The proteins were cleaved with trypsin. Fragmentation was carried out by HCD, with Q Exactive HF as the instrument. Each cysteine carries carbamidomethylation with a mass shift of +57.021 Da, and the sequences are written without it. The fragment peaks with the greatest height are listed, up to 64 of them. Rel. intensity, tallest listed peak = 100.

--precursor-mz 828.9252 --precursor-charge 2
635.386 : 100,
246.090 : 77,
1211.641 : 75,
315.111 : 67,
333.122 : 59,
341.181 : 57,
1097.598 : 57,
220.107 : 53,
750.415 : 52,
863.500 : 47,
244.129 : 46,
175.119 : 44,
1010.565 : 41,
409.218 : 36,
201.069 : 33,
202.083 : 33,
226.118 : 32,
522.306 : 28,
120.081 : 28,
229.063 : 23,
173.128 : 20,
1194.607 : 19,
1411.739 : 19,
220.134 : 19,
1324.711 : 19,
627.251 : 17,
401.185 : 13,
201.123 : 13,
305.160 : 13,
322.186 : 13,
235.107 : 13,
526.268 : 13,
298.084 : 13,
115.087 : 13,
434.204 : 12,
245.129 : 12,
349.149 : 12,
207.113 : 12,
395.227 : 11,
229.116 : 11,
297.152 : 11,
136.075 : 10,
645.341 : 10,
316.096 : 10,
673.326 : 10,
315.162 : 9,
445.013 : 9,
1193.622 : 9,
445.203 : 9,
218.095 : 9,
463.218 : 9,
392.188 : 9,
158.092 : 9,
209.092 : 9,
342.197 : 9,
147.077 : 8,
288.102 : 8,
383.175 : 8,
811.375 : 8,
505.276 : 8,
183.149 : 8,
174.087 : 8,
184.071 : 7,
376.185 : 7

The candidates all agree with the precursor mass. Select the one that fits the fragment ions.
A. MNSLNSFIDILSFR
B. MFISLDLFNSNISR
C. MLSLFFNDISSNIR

Candidate A. Matches (b and y ions) = 14 for A, 1 for B and 2 for C.

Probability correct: 99%
Peak annotations:
120.081: immonium F
158.092: y1-17
173.128: int. SL-28
174.087: int. NS-28
175.119: y1
184.071: int. NS-18
201.123: int. SL
202.083: int. NS
207.113: int. SF-28
218.095: a2
229.063: b2-17
229.116: int. ID
235.107: int. SF
246.090: b2
305.160: y2-17
315.111: b3-18
316.096: b3-17
322.186: y2
333.122: b3
349.149: int. NSF
376.185: int. FID
392.188: y3-17
409.218: y3
463.218: int. SFID
505.276: y4-17
522.306: y4
635.386: y5
750.415: y6
863.500: y7
1010.565: y8
1097.598: y9
1193.622: y10-18
1194.607: y10-17
1211.641: y10
1324.711: y11
1411.739: y12